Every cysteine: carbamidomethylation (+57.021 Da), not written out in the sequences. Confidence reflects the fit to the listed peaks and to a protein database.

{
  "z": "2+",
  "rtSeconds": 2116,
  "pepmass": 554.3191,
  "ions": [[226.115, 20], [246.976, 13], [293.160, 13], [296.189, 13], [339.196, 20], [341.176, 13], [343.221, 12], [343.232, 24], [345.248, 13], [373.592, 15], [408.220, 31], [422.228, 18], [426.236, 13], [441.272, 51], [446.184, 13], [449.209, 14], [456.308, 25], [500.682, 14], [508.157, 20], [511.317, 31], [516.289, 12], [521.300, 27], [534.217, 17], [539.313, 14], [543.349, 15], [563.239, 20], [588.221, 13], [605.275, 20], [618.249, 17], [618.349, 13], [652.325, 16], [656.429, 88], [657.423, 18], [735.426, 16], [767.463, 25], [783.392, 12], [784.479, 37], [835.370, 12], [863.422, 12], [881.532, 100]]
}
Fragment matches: 343.232 y3 | 441.272 y8 2+ | 456.308 y4 | 539.313 PQISI internal | 543.349 y5 | 652.325 b6 | 656.429 y6 | 767.463 y7-NH3 | 784.479 y7 | 881.532 y8
First choice: PEPQISIPVK, near certain
Monoisotopic mass: 1106.6336 Da | Precursor mass error: -8.9 ppm | Share of listed intensity explained: 44% | Bond coverage: 6 of 9 | Peptide ends: one end was not made by the enzyme | Order taken from the database: P1-E2, P8-K10

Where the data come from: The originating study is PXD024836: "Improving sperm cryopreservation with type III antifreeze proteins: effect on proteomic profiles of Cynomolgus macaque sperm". Sample conditions: organism: Macaca fascicularis; material: sperm. Cleaved with trypsin. Instrument for these spectra: timsTOF Pro.